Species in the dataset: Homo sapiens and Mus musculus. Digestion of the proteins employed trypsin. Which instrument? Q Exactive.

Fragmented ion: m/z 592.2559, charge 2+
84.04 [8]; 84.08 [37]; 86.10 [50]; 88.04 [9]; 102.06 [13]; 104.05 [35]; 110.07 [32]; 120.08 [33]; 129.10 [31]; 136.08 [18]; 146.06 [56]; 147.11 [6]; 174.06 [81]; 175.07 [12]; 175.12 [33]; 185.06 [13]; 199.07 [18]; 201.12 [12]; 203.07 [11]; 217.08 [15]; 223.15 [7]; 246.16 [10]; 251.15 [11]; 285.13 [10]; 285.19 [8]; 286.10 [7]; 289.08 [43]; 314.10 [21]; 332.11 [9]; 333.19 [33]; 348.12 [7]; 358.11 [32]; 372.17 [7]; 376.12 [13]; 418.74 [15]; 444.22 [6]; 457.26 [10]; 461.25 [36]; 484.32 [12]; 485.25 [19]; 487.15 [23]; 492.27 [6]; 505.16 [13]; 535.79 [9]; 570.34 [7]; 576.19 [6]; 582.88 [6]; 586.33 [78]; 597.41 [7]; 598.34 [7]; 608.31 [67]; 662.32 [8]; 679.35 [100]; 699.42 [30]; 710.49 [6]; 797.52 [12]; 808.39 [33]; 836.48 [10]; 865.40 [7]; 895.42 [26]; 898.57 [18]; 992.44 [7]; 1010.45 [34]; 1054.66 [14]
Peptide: (+42.01)-MDSEAFQSAR, probability 99%
Elemental formula: C48H74N14O19S | Error: -0.2 ppm | Explained intensity: 63% | Cleavages seen: 9 of 9 | Protein: RelA-associated inhibitor (PPP1R13L, Q8WUF5) | Protein positions: 1-10 | Organism: Homo sapiens | Precursor neutral mass: 1182.497 Da | Order not shown by the fragments: none
Peaks accounted for:
84.04 [8] "immonium E-H2O"; 84.08 [37] "?"; 86.10 [50] "?"; 88.04 [9] "immonium D"; 102.06 [13] "immonium E"; 104.05 [35] "immonium M"; 110.07 [32] "?"; 120.08 [33] "immonium F"; 129.10 [31] "?"; 136.08 [18] "?"; 146.06 [56] "a1"; 147.11 [6] "?"; 174.06 [81] "b1"; 175.07 [12] "internal-DS-CO"; 175.12 [33] "y1"; 185.06 [13] "internal-DS-H2O"; 199.07 [18] "internal-SE-H2O"; 201.12 [12] "?"; 203.07 [11] "internal-DS"; 217.08 [15] "internal-SE"; 223.15 [7] "?"; 246.16 [10] "y2"; 251.15 [11] "?"; 285.13 [10] "?"; 285.19 [8] "?"; 286.10 [7] "?"; 289.08 [43] "b2"; 314.10 [21] "internal-DSE-H2O"; 332.11 [9] "internal-DSE"; 333.19 [33] "y3"; 348.12 [7] "a3"; 358.11 [32] "b3-H2O"; 372.17 [7] "?"; 376.12 [13] "b3"; 418.74 [15] "?"; 444.22 [6] "y4-NH3"; 457.26 [10] "?"; 461.25 [36] "y4"; 484.32 [12] "?"; 485.25 [19] "?"; 487.15 [23] "b4-H2O"; 492.27 [6] "?"; 505.16 [13] "b4"; 535.79 [9] "?"; 570.34 [7] "?"; 576.19 [6] "b5"; 582.88 [6] "?"; 586.33 [78] "?"; 597.41 [7] "?"; 598.34 [7] "?"; 608.31 [67] "y5"; 662.32 [8] "y6-NH3"; 679.35 [100] "y6"; 699.42 [30] "?"; 710.49 [6] "?"; 797.52 [12] "?"; 808.39 [33] "y7"; 836.48 [10] "?"; 865.40 [7] "?"; 895.42 [26] "y8"; 898.57 [18] "?"; 992.44 [7] "y9-H2O"; 1010.45 [34] "y9"; 1054.66 [14] "?"
Another precursor seems to contribute: KGVTSILPVLR, 2+, precursor 591.88. Ions: 285.19 = b3, 484.32 = y4, 597.41 = y5, 710.49 = y6, 797.52 = y7, 898.57 = y8, 1054.66 = y10